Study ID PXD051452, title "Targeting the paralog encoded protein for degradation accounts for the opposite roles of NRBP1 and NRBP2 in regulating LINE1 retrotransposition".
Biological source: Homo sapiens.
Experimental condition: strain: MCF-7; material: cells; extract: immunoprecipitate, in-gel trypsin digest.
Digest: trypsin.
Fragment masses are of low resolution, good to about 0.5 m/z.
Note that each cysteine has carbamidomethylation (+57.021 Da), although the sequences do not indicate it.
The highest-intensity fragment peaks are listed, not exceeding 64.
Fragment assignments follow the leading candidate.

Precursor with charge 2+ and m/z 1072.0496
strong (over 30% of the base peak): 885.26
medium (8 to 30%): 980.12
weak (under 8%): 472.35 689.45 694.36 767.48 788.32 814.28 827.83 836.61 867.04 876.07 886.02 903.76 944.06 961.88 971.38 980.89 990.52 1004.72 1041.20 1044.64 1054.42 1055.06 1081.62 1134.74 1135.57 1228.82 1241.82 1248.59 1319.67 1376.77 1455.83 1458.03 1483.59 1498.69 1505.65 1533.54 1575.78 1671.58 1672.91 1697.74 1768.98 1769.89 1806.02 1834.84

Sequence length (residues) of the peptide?
It has 21 residues.

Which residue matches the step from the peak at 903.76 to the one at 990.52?
The gap comes to 86.76. The residue that fits is serine (S), residue mass 87.03.

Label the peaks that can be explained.
  903.76 y9
  990.52 y10
  788.32 y16^2+
  836.61 y17^2+
  1768.98 y18
  885.26 y18^2+
  980.12 y19^2+
  1455.83 b15
  1697.74 b17
  876.07 y18-18^2+
  1135.57 b11-18
  1769.89 y18 13C

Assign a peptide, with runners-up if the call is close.
IAW(kyn)PPPTELGSSGSALEEGIK
Posterior probability: 0.90
Alternative assignments: nothing close

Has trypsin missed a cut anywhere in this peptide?
Count: 0.